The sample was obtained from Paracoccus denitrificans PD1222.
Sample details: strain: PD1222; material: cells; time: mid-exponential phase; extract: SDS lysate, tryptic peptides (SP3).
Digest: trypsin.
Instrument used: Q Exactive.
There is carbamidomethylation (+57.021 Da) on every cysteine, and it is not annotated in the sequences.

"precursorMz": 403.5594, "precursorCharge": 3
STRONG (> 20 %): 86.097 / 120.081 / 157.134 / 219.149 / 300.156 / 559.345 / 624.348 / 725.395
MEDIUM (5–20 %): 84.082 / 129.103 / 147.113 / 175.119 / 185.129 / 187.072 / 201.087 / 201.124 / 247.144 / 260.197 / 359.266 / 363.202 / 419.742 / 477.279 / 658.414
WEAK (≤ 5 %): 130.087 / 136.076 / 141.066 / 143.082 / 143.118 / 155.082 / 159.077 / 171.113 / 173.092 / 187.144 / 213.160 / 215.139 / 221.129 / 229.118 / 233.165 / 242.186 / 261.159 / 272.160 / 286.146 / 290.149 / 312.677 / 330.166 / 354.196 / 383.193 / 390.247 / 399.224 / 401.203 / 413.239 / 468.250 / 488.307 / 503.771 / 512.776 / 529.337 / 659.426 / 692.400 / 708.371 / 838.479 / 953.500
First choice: ALADLTFSSKR
Match probability: 99%
Modifications: none
Formula: C53H89N15O17
Precursor mass error: +0.2 ppm
Share of listed intensity explained: 68%
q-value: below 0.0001
Source protein: Large ribosomal subunit protein uL22 (rplV, A1B032)
Location: 44-54
Residues the ladder does not order: A1-L2, S9-K10
Ion assignments: Imm-K-NH3 at 84.082, Imm-L/I at 86.097, Imm-F at 120.081, a2 at 157.134, internal-AD-CO at 159.077, y1 at 175.119, b2 at 185.129, internal-AD at 187.072, internal-LT-CO at 187.144, internal-DL-CO at 201.124, internal-LT at 215.139, internal-DL at 229.118, internal-LAD at 300.156, y5++ at 312.677, internal-DLT at 330.166, y6-H2O++ at 354.196, y6++ at 363.202, y3 at 390.247, internal-ADLT at 401.203, internal-LADL at 413.239, y7++ at 419.742, y8-H2O++ at 468.250, y4 at 477.279, y9-H2O++ at 503.771, y9++ at 512.776, y5 at 624.348, y6-NH3 at 708.371, y6 at 725.395, y7 at 838.479, y8 at 953.500
Likely interfering peptide: FVAEVLK/2 at m/z 403.24, with y1 at 147.113, b2 at 247.144, y2 at 260.197, y3 at 359.266, y4 at 488.307, y5 at 559.345, y6 at 658.414